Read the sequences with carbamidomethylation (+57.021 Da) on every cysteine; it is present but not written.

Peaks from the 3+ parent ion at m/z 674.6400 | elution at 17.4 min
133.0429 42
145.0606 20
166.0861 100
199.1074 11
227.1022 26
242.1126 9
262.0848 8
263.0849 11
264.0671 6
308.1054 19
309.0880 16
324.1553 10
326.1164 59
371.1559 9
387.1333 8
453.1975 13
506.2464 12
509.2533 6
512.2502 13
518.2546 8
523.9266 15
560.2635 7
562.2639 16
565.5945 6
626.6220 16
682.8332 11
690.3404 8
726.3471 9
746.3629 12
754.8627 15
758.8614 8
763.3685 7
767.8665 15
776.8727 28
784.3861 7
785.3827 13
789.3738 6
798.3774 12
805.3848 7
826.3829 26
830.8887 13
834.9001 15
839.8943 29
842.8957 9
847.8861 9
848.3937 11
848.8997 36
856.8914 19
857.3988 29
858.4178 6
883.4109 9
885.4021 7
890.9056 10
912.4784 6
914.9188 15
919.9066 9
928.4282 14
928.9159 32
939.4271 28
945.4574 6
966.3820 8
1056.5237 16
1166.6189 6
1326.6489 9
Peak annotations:
y(1) +F	166.09
y(2) +C	326.12
y(8)	966.38
y(13)^2	746.36
y(14)^2 +C	826.38
y(15)^2 +E	890.91
y(16)^2 +P	939.43
y(16)^3	626.62
b(2) +SG	145.06
b(3) +P	242.11
b(4) +E	371.16
b(9)	928.43
b(10) +K	1056.52
b(13)^2 +PPE	690.34
b(14)^2 +E	754.86
b(15)^2 +S	798.38
b(16)^2 +T	848.90
b(17)^2 +C	928.92
y(2)-H2O	308.11
b(15)-H2O^2	789.37
b(16)-H2O^2	839.89
b(17)-H2O^2	919.91
internal-PE-CO	199.11
internal-PE	227.10
internal-TC	262.08
internal-PPE	324.16
internal-PEC	387.13
internal-PPEE	453.20
immonium C(cam)	133.04
Top hit: SGPECGLARKPPEESTCF, confident, 99%
Precursor error: -0.0 ppm | Intensity explained: 61% | Bond coverage: 11 of 17 | Protein match: ADAMTS-like protein 2 (Adamtsl2, Q7TSK7) | Location: 839-856 | Species: Mus musculus | Measured neutral mass: 2020.898 Da | Cleavage: one end was not made by the enzyme | Order not shown by the fragments: S1-G2, G6-R9, P11-E13

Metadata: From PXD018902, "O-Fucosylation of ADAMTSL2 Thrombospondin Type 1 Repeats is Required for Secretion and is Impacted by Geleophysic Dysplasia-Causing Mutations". Sample origin: Mus musculus. The sample: strain: HEK293T (expression host); material: purified recombinant ADAMTSL2-Myc-6xHis protein. Proteins were digested with chymotrypsin. Instrument: Q Exactive (fragmentation by HCD).